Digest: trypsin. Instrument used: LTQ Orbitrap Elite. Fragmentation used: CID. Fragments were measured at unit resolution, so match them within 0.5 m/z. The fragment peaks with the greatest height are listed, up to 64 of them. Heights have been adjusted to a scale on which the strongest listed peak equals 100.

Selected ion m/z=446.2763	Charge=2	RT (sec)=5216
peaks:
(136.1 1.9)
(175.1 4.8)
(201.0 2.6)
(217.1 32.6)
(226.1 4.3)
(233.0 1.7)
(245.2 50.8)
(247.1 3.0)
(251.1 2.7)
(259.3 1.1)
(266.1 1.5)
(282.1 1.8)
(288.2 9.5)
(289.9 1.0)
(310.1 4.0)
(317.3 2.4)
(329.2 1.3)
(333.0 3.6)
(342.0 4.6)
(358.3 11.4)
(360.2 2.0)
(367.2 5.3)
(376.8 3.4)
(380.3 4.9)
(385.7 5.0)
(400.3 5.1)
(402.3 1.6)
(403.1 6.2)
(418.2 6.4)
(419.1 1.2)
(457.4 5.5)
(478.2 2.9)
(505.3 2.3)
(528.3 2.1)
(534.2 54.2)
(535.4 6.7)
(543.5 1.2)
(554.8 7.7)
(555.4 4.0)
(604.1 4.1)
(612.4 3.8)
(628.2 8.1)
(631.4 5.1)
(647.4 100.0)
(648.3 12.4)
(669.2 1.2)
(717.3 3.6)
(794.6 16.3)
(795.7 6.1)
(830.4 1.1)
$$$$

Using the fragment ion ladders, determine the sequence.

The precursor is at m/z 446.2763, its charge is 2+, and its neutral mass is 890.538 Da.

Beginning at water plus a proton (19.018), read the y ions from the C-terminus:
y1 175.1: +156.1 = R
y2 288.2: +113.1 = L/I
y4 534.2: +246.0 = tentatively D + M, or F + V, or M(+15.99) + V, order unknown
y5 647.4: +113.2 = L/I
y6 794.6: +147.2 = F
Last y ion to whole peptide (MH+): 96.9 = P

b ladder, starting at 1.007 for a proton, read from the N-terminus:
b2 245.2: +244.2 = tentatively D + E, or F + P, or L/I + M, or M(+15.99) + P, order unknown
b3 358.3: +113.1 = L/I
b4 457.4: +99.1 = V
b6 717.3: +259.9 = tentatively E + M, or F + L/I, or L/I + M(+15.99), or P + Y, order unknown
Beyond the last b ion, up to the whole peptide (MH+, less water): 156.2 = R

Joining the ladders at b 457.4 and y 288.2: 147.0 = F

With a calculated mass of 890.538 Da, PFLVFIR is the matched peptide. Note that the steps do not separate L from I.

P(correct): 0.99
Peak assignments: y1 = 175.1; a2 = 217.1; b2 = 245.2; y2 = 288.2; b3 = 358.3; y3-17 = 418.2; y3-17+i = 419.1; b4 = 457.4; y4 = 534.2; y4+i = 535.4; y5 = 647.4; y5+i = 648.3; b6 = 717.3; y6 = 794.6; y6+i = 795.7